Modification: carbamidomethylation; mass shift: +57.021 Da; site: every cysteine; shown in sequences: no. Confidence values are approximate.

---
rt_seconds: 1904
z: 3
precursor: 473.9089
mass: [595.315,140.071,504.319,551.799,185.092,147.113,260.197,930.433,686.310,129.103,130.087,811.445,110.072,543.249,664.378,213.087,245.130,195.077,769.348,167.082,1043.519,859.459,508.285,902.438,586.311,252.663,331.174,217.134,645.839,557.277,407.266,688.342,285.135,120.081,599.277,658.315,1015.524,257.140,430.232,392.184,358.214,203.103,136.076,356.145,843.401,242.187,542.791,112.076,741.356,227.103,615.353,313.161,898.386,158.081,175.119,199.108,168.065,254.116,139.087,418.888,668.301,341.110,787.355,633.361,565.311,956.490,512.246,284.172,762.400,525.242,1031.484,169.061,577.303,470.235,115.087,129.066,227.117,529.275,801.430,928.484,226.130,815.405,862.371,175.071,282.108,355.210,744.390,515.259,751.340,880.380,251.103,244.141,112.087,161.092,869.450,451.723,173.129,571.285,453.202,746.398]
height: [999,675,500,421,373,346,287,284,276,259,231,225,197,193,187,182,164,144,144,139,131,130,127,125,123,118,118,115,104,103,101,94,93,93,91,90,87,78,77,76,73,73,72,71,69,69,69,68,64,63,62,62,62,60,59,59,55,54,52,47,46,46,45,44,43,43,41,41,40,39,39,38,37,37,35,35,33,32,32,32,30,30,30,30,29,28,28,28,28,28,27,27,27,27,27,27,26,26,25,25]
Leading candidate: ETSSRPEEPFLK (prob. 99%)
Explained intensity: 55%; From protein: P2X purinoceptor 5 (P2RX5, Q93086); Species: Homo sapiens; Observed mass: 1418.705 Da
Assignments:
* 112.09 = Imm-R-NH3
* 120.08 = Imm-F
* 129.10 = y1-H2O
* 130.09 = y1-NH3
* 147.11 = y1
* 175.07 = internal-SS
* 199.11 = internal-PE-CO
* 203.10 = a2
* 213.09 = b2-H2O
* 217.13 = internal-PF-CO
* 226.13 = internal-SR-H2O
* 227.10 = internal-PE
* 242.19 = y2-H2O
* 244.14 = internal-SR
* 245.13 = internal-PF
* 252.66 = y4^2+
* 260.20 = y2
* 313.16 = internal-SSR-H2O
* 331.17 = internal-SSR
* 356.15 = internal-PEE
* 358.21 = internal-PFL
* 407.27 = y3
* 430.23 = y7^2+
* 453.20 = internal-PEEP
* 470.24 = internal-SRPE
* 504.32 = y4
* 508.29 = y8^2+
* 512.25 = internal-RPEE
* 542.79 = y9-H2O^2+
* 543.25 = b5-H2O
* 551.80 = y9^2+
* 586.31 = y10-H2O^2+
* 595.32 = y10^2+
* 615.35 = y5-H2O
* 633.36 = y5
* 645.84 = y11^2+
* 658.32 = b6
* 744.39 = y6-H2O
* 762.40 = y6
* 769.35 = b7-H2O
* 787.36 = b7
* 859.46 = y7
* 898.39 = b8-H2O

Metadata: Sample organism: Homo sapiens. How were the ions fragmented? By HCD.